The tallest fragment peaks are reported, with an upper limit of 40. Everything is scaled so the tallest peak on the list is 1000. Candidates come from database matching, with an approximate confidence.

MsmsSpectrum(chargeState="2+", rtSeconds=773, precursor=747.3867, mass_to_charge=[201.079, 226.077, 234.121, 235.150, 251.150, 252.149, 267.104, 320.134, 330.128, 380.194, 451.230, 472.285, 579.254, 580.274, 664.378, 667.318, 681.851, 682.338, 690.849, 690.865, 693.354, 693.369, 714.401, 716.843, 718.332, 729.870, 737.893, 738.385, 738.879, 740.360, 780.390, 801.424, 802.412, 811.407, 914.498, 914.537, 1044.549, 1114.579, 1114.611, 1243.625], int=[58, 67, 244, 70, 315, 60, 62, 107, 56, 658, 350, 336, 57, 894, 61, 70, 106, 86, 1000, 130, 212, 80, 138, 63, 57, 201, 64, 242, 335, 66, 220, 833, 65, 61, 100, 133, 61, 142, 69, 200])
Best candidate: IHEAEISNQPLSR (99%)
Modified residues: none; Chemical formula: C63H104N20O22; Calculated monoisotopic mass: 1492.7634 Da; Mass error: -3.0 ppm; Intensity explained: 77%; Backbone bonds with an ion: 8 of 12; Source protein: CUB and zona pellucida-like domain-containing protein 1 (Cuzd1, P70412); Species: Mus musculus; Measured neutral mass: 1492.759 Da; Order not fixed by the main ion series: N8-Q9, P10-R13
Ion assignments:
| m/z | ion |
|---|---|
| 251.15 | b2 |
| 330.13 | int EAE |
| 380.19 | b3 |
| 451.23 | b4 |
| 472.29 | y4 |
| 580.27 | b5 |
| 681.85 | y12-H2O 2+ |
| 682.34 | y12-NH3 2+ |
| 690.85 | y12 2+ |
| 693.35 | b6 |
| 714.40 | y6 |
| 738.39 | precursor-H2O 2+ |
| 738.88 | precursor-NH3 2+ |
| 780.39 | b7 |
| 801.42 | y7 |
| 914.50 | y8 |
| 1114.58 | y10 |
| 1243.63 | y11 |

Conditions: Sample origin: Mus musculus. Conditions of this sample: material: pancreas; extract: endogenous peptide extract. Enzyme field: none; sample not digested. What were the spectra measured on? timsTOF HT.